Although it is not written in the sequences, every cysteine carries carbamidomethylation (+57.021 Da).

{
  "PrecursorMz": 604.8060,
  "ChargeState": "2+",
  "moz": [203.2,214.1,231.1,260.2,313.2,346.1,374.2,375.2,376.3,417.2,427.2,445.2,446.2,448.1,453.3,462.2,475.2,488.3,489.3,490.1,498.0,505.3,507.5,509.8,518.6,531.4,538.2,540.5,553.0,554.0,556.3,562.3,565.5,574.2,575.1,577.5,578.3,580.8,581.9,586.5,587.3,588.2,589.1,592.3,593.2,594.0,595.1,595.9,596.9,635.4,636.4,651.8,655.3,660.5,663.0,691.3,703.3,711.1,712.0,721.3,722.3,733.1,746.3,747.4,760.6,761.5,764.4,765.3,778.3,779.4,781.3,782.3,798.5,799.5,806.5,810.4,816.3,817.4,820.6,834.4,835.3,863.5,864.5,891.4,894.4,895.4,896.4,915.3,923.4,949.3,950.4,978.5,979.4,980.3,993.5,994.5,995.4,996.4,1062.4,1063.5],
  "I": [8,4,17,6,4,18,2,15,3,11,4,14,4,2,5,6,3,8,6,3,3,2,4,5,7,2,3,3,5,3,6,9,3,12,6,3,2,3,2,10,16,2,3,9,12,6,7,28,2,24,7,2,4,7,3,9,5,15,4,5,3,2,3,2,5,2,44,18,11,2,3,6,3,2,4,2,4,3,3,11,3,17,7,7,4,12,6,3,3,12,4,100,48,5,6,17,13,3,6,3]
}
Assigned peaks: 203.2 (a2), 231.1 (b2), 260.2 (y2), 346.1 (b3), 375.2 (y3), 376.3 (y3 iso1), 417.2 (a4), 427.2 (b4-18), 445.2 (b4), 446.2 (b4 iso1), 488.3 (y4), 556.3 (b5-18), 574.2 (b5), 575.1 (b5 iso1), 595.9 (precursor-18^2), 635.4 (y5), 636.4 (y5 iso1), 703.3 (b6-18), 721.3 (b6), 722.3 (b6 iso1), 764.4 (y6), 765.3 (y6 iso1), 816.3 (b7-18), 834.4 (b7), 835.3 (b7 iso1), 863.5 (y7), 864.5 (y7 iso1), 949.3 (b8), 950.4 (b8 iso1), 978.5 (y8), 979.4 (y8 iso1), 1062.4 (b9), 1063.5 (b9 iso1)
Potential peptides: {"TEDVEFIDIK": "99%"}
Elemental formula: C54H85N11O20
Monoisotopic mass: 1207.5972 Da
Mass error: +0.2 ppm
Intensity explained: 59%
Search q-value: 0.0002
Neutral mass: 1207.597 Da

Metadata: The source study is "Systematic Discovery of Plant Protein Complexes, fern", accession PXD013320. Organism: Ceratopteris richardii. Sample conditions: run type: fraction series; material: frond extract; extract: native extract, size exclusion chromatography. Digestion: trypsin. Acquisition instrument: Orbitrap Fusion. Fragment masses are of low resolution, good to about 0.5 m/z.